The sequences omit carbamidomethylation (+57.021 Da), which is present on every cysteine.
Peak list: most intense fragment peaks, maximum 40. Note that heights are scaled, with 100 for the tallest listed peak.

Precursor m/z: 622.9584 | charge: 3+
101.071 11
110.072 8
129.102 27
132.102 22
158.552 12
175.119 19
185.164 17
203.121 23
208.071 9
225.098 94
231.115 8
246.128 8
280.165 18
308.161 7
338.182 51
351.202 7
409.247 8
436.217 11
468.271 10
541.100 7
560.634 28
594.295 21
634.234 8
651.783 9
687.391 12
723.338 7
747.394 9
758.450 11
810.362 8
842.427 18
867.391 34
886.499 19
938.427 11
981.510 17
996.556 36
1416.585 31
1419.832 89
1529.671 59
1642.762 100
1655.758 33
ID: SHLLN[Deamidated]CCPHDVLSGTR (medium, 75%); or another sequence or form (very low, 25%)
Neutral mass: 1865.853 Da
Fragment matches: 110.072 H immonium, 175.119 y1, 225.098 b2, 338.182 b3, 747.394 y7, 981.510 y9, 1416.585 y12, 1529.671 y13, 1642.762 y14

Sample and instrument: In terms of species, the sample is from Homo sapiens. Recorded for this sample: strain: HCT116; material: cells; treatment: DSP crosslinking; extract: immunoprecipitation, on-bead tryptic digest. The enzyme used for digestion was trypsin. The instrument in this experiment was Q Exactive Plus. Note that fragments of known charge are reported as if singly charged.